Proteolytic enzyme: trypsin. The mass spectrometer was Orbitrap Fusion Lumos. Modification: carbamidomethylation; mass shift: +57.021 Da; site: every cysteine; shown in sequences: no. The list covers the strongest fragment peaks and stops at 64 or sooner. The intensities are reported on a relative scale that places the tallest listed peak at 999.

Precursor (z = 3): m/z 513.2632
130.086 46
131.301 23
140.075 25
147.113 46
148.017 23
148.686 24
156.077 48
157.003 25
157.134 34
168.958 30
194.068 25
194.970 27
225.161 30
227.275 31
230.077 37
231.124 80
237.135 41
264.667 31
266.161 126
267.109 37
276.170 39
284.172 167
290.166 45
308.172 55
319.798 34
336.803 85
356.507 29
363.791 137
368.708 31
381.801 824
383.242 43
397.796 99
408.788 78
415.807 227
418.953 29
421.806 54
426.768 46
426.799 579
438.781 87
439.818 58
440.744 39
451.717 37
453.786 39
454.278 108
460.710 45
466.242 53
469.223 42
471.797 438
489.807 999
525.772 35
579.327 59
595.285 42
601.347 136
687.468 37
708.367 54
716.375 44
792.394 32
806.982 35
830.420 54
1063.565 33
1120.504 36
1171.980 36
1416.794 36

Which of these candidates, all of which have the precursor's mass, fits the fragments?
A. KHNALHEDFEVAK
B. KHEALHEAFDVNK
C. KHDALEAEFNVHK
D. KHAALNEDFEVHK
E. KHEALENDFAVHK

Candidate E, KHEALENDFAVHK.

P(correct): 0.99
Marked peaks: [(130.09, "y1-NH3"), (147.11, "y1"), (266.16, "b2"), (284.17, "y2"), (290.17, "b5²⁺"), (383.24, "y3"), (454.28, "y4"), (460.71, "b8-NH3²⁺"), (466.24, "b4"), (469.22, "b8²⁺"), (579.33, "b5"), (601.35, "y5"), (708.37, "b6"), (716.38, "y6"), (830.42, "y7")]